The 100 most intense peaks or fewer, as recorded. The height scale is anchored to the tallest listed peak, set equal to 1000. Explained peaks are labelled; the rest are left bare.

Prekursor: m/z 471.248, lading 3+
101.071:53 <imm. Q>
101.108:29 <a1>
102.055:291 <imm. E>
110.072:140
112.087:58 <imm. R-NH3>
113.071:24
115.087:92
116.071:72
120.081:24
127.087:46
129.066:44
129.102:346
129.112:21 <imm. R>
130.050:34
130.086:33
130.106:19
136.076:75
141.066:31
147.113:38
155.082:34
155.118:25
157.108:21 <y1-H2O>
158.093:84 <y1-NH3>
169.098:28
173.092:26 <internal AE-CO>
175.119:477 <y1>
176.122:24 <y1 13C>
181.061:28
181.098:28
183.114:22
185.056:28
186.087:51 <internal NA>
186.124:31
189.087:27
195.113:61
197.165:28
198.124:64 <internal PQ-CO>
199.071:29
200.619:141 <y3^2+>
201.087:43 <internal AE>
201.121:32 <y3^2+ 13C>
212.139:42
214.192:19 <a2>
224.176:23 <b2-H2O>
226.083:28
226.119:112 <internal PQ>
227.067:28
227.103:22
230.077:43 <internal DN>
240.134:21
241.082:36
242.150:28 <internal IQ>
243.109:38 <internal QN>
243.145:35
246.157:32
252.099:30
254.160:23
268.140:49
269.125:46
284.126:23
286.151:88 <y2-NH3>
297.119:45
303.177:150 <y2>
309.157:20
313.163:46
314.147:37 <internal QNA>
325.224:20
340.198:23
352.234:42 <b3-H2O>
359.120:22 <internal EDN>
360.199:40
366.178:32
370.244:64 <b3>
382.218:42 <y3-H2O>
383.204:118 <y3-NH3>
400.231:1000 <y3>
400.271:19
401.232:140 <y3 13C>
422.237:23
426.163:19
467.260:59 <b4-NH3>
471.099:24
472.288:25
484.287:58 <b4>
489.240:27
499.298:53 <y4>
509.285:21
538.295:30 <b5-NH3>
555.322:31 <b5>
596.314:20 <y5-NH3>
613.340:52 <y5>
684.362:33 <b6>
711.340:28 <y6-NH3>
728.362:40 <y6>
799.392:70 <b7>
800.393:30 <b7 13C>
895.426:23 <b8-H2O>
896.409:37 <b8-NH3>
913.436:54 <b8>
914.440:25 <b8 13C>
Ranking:
* KIQNAEDNVPQR	99%
Theoretical neutral mass: 1410.7215 Da | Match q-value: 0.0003 | Residues whose order the peaks leave open: K1-Q3

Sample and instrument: The protein sample was treated with trypsin for digestion. Frag. method: HCD.